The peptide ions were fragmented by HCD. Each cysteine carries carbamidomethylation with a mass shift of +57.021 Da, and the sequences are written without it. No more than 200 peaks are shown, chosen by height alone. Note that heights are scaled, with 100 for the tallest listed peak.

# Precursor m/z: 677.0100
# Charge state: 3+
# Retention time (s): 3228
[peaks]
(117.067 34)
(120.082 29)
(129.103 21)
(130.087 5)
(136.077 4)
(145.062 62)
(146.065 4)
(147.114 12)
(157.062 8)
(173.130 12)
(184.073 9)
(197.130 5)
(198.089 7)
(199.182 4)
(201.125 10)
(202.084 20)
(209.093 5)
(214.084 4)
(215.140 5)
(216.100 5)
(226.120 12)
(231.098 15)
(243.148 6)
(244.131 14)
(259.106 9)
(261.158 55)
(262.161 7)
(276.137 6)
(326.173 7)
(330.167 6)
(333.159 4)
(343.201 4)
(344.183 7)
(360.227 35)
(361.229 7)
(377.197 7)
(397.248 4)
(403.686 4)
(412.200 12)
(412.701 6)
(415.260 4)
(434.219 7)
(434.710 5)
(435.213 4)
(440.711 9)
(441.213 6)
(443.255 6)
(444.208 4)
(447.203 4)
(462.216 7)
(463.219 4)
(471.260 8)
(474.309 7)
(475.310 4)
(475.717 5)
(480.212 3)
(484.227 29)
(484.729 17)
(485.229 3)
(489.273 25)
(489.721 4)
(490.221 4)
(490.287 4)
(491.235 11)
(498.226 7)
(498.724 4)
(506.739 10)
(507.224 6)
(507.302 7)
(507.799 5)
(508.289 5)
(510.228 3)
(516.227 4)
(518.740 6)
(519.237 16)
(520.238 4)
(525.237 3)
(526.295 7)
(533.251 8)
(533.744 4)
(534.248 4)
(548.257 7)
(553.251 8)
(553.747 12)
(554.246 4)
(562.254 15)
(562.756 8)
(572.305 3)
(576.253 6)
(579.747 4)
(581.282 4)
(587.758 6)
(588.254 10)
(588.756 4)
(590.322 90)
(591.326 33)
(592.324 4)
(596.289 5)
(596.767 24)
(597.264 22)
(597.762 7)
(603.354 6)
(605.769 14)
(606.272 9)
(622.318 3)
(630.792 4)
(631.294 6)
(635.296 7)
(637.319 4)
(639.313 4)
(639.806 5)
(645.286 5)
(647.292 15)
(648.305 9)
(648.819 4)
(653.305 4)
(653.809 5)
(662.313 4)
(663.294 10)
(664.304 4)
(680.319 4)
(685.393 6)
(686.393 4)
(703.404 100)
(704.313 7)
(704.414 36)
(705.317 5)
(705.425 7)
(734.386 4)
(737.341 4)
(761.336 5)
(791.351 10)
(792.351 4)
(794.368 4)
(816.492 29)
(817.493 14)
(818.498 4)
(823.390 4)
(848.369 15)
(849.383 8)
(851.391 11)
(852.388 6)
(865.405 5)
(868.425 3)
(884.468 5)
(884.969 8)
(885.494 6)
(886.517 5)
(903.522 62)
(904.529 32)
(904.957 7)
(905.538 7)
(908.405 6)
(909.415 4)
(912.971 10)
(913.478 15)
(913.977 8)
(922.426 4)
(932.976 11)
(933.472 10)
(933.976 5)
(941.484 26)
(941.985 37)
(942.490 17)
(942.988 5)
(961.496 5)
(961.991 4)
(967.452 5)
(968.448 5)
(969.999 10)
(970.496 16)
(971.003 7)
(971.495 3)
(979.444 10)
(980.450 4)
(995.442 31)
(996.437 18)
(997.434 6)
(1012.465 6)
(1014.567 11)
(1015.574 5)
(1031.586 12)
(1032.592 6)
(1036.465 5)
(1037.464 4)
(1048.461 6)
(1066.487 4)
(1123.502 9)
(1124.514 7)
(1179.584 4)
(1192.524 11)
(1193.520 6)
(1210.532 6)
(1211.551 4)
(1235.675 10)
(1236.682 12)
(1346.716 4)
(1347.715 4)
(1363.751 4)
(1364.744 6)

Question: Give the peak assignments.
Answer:
y1 +K 147.114
y2 +N 261.158
y3 +V 360.227
y4 +E 489.273
y5 +T 590.322
y6 +L 703.404
y7 +L 816.492
y8 +S 903.522
y9 +Q 1031.586
b15^2+ 884.969
b16^2+ +N 941.985
y1-18 129.103
y1-17 130.087
y2-18 243.148
y2-17 244.131
y3-17 343.201
y4-18 471.260
y5-18 572.305
y6-18 685.393
y8-18^2+ 443.255
y9-17 1014.567
b8-17^2+ 491.235
b16-18^2+ 932.976
a2 231.098
internal SL-28 173.130
internal LT-18 197.130
internal QS-18 198.089
internal SL 201.125
internal LT 215.140
internal QS 216.100
internal FQ 276.137
internal LTE-18 326.173
internal TEV 330.167
internal LTE 344.183
internal SLLT 415.260
imm F 120.082
y2 M+1 262.161
y3 M+1 361.229
y5 M+1 591.326
y6-18 M+1 686.393
y7 M+1 817.493
y7 M+2 818.498
y8 M+1 904.529
y8 M+2 905.538
b16-18^2+ M+1 933.472
b16-18^2+ M+2 933.976
b16^2+ M+1 942.490
b16^2+ M+2 942.988
y9-17 M+1 1015.574
y9 M+1 1032.592

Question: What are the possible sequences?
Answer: {"EEDIHRAFQSLLTEVNK": "probable, 90%"}

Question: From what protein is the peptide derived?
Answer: Serpin B9 (SERPINB9, P50453), residues 63 to 79.